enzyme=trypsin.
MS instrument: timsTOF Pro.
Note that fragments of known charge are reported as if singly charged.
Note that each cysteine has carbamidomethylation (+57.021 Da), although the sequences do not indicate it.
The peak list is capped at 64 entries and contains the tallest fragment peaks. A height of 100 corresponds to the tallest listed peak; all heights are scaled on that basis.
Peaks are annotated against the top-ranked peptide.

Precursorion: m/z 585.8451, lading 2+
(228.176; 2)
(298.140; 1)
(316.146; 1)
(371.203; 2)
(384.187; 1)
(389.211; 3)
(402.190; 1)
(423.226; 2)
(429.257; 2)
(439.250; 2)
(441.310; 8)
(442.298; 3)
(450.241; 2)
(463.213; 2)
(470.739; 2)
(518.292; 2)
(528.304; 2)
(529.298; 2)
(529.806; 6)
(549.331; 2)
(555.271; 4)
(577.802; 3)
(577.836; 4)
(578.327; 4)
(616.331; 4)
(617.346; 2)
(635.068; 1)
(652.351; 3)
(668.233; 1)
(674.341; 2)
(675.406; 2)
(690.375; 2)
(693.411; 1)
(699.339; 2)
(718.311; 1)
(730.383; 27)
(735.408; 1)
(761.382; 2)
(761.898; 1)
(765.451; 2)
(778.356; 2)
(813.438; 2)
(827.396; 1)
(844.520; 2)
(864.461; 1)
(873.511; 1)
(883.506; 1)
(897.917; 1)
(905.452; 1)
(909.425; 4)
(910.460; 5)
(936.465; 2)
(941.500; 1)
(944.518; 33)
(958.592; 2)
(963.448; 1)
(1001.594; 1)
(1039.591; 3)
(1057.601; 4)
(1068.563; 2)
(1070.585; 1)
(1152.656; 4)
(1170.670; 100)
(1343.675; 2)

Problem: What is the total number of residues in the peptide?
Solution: It contains 9 residues.

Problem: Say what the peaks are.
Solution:
y3	389.211
y5	616.331
y6	730.383
y7	944.518
y8	1057.601
y8++	529.298
b3	441.310
y3-H2O	371.203
y8-H2O	1039.591
b6-NH3	765.451

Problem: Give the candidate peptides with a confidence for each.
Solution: ILK[hydroxyisobutyryl]NNIDVR [fairly high]